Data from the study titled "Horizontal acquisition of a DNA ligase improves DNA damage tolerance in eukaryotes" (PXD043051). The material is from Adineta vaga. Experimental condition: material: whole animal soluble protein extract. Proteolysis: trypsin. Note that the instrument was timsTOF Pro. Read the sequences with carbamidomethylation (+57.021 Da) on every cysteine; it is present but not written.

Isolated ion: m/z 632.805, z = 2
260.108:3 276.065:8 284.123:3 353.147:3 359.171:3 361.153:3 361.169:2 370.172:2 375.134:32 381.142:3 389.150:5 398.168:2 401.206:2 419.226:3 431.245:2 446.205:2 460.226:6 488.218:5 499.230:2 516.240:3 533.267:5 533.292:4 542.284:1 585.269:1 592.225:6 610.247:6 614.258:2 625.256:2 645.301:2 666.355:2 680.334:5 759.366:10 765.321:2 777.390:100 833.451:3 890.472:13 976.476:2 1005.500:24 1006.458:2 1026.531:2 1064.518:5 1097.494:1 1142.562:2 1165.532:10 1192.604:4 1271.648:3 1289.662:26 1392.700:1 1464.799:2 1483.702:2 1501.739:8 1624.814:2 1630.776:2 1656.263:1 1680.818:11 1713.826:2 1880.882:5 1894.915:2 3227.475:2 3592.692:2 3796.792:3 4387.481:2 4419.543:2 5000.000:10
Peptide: VCDIPFNSANK
Confidence: firm, 99%
Could also be: none
Formula: C54H85N15O18S
Cleavages seen: 7 of 10
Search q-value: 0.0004
Measured neutral mass: 1263.595 Da
Fragment matches: 419.23 y4 | 533.27 y5 | 680.33 y6 | 777.39 y7 | 890.47 y8 | 1005.50 y9 | 1165.53 y10 | 260.11 b2 | 375.13 b3 | 488.22 b4 | 585.27 b5 | 516.24 y5-NH3 | 460.23 a4 | 276.07 CD internal | 359.17 PFN internal | 389.15 CDI internal | 446.21 PFNS internal